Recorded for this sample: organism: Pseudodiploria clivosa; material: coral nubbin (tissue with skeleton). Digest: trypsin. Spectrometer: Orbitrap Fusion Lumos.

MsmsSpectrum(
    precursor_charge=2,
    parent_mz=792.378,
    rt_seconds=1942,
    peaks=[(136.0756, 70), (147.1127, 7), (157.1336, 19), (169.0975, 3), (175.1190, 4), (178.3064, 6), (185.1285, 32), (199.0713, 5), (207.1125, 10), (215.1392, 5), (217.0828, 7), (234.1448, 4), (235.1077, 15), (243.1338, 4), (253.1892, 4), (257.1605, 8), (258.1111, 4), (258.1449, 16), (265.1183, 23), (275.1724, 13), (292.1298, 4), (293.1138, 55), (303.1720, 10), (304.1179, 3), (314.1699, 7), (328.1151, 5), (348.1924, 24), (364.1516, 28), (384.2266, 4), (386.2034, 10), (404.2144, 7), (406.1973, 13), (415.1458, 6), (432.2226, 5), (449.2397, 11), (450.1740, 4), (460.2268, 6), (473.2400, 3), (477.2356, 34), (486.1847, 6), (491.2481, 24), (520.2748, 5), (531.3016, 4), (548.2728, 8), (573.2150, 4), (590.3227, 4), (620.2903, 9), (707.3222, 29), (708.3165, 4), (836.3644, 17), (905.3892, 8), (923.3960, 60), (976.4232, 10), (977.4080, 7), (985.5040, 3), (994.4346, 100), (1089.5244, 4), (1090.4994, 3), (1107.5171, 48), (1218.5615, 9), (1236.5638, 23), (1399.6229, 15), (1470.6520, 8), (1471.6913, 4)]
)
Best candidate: IAYEIASESESEQK
Probability: 0.99
Formula: C67H106N16O28
Theoretical neutral mass: 1582.7362 Da
Matched intensity: 88%
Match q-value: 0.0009
Order not fixed by the main ion series: none
What each peak is: imm. Y 136.0756 | y1 147.1127 | a2 157.1336 | b2 185.1285 | internal SE-H2O 199.0713 | internal AY-CO 207.1125 | internal EI-CO 215.1392 | internal SE 217.0828 | internal AY 235.1077 | internal EI 243.1338 | y2-H2O 257.1605 | internal EQ 258.1111 | y2-NH3 258.1449 | internal YE-CO 265.1183 | y2 275.1724 | internal YE 293.1138 | internal EIA 314.1699 | b3 348.1924 | internal AYE 364.1516 | y3-H2O 386.2034 | y3 404.2144 | internal YEI 406.1973 | a4 449.2397 | y4-H2O 473.2400 | b4 477.2356 | y4 491.2481 | b5 590.3227 | y5 620.2903 | y6 707.3222 | y7 836.3644 | y8-H2O 905.3892 | y8 923.3960 | y9-H2O 976.4232 | y9-NH3 977.4080 | y9 994.4346 | y10-NH3 1090.4994 | y10 1107.5171 | y11-H2O 1218.5615 | y11 1236.5638 | y12 1399.6229 | y13 1470.6520